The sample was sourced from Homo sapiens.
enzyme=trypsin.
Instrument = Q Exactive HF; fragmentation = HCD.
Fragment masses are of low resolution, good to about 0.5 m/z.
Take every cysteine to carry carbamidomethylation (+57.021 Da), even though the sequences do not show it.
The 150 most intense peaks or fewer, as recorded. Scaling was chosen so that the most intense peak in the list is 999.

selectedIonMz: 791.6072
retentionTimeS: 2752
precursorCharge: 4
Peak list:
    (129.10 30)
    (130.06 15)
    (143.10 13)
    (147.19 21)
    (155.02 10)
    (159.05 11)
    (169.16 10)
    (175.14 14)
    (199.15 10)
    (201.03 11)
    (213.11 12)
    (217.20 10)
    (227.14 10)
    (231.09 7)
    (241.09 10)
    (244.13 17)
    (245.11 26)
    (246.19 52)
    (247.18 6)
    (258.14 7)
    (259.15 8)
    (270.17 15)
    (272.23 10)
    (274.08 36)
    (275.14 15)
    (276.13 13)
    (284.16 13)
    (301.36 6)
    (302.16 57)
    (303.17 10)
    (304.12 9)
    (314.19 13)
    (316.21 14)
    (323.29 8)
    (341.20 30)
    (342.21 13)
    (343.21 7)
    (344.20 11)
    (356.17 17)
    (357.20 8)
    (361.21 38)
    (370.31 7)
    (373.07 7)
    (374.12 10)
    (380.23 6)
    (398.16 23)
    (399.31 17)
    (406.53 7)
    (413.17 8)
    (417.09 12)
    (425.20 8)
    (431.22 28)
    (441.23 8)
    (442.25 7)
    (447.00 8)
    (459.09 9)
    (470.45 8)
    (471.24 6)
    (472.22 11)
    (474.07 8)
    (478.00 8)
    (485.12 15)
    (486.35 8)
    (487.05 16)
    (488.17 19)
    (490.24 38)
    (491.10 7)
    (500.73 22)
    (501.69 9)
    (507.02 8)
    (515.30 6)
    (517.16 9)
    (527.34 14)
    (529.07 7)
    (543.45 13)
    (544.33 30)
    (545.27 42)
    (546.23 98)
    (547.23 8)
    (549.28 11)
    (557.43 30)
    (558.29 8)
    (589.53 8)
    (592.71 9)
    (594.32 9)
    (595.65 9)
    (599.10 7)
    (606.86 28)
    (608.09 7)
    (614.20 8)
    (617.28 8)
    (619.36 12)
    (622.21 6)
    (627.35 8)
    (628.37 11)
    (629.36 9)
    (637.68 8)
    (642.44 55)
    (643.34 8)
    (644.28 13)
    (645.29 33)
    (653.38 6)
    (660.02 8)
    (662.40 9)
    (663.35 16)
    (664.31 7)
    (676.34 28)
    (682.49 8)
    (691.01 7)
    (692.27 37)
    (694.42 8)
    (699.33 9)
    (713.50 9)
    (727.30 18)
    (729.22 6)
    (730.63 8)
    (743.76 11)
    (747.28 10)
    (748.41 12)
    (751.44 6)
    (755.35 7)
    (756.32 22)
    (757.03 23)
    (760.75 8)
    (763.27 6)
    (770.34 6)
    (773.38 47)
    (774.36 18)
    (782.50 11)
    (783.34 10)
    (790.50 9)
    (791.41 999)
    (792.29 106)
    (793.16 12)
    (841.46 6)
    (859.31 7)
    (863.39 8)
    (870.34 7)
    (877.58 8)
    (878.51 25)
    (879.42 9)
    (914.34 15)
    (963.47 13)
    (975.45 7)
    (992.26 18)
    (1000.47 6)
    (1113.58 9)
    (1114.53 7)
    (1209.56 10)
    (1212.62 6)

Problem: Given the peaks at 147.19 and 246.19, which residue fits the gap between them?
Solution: The spacing comes out at 99.00. That corresponds to valine (V), residue mass 99.07.

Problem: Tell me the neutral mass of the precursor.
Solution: Mass (neutral) 3162.400 Da, computed as (m/z − 1.00728) × 4.

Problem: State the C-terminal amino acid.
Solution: K = lysine.

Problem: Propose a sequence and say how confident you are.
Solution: SGPVHISGQHLVAVEEDAESEDEEEEDVK 99%

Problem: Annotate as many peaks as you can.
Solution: 129.10 = y1-H2O, 147.19 = y1, 246.19 = y2, 341.20 = b4, 361.21 = y3, 490.24 = y4, 491.10 = y4 isotope, 557.43 = b11++, 606.86 = b12++, 619.36 = y5, 642.44 = b13++, 692.27 = b14++, 748.41 = y6, 756.32 = b15++, 859.31 = y7-H2O, 863.39 = b9, 878.51 = b17++, 992.26 = y8, 1000.47 = b10, 1113.58 = b11, 1114.53 = b11 isotope, 1212.62 = b12

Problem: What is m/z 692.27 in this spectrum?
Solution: The peak at m/z 692.27 belongs to b14++, i.e. the first 14 residues (SGPVHISGQHLVAV), charge 2+.

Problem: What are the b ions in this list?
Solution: b4, b9, b10, b11, b12, b13, b14, b15 and b17.